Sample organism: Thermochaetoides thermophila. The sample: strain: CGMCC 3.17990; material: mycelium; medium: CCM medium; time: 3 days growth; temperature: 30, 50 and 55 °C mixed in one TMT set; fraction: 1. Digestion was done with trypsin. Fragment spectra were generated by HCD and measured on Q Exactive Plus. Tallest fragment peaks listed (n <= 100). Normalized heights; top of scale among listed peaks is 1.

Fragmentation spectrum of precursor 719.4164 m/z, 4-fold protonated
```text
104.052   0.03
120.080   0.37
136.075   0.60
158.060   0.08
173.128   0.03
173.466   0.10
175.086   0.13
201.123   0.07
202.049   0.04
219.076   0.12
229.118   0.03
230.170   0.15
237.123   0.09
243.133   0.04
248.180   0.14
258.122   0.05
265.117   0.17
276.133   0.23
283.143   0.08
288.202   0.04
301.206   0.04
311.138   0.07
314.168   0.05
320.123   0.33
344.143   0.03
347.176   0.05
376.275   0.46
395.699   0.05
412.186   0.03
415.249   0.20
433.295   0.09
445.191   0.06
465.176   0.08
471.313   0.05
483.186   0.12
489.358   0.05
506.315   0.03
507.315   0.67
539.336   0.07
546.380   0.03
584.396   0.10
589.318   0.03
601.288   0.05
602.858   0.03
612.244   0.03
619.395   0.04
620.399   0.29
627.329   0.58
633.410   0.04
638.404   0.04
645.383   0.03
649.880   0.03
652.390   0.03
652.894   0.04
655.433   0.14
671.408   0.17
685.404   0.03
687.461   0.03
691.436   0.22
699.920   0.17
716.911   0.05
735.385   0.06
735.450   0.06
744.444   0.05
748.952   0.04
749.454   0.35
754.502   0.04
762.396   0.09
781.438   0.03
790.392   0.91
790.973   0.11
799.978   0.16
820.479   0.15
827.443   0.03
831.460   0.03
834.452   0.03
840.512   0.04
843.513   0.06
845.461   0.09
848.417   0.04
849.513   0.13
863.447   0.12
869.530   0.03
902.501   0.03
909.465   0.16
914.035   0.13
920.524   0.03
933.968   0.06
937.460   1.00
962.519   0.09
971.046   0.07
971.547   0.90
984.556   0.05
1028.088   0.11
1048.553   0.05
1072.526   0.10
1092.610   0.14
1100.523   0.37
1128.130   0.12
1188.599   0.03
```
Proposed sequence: (tmt)-GALIAVDDK(tmt)GVTVEDIEAIMK(tmt) (very strong)
Mods: a TMT 6/10/11-plex tag on the N-terminus, a TMT 6/10/11-plex tag on K9 and a TMT 6/10/11-plex tag on K21; Molecular formula: C119[13C]12H223N26[15N]3O39S; Theoretical neutral mass: 2873.6392 Da; Matched intensity: 38%; Protein: Glutamate dehydrogenase (CTHT_0027970, G0S7F6); Taxon: Chaetomium thermophilum; Observed mass: 2873.636 Da
Peak annotations: 376.275 = y1, 507.315 = y2, 620.399 = y3, 691.436 = y4, 820.479 = y5, 589.318 = y8^2+, 471.313 = b3, 584.396 = b4, 655.433 = b5, 754.502 = b6, 869.530 = b7, 984.556 = b8, 671.408 = b9^2+, 699.920 = b10^2+, 749.454 = b11^2+, 799.978 = b12^2+, 849.513 = b13^2+, 914.035 = b14^2+, 971.547 = b15^2+, 1028.088 = b16^2+, 1092.610 = b17^2+, 1128.130 = b18^2+, 790.973 = b12-H2O^2+, 840.512 = b13-H2O^2+, 314.168 = internal IEA, 344.143 = internal VED, 445.191 = internal TVED, 104.052 = immonium M, 230.170 = cleaved tag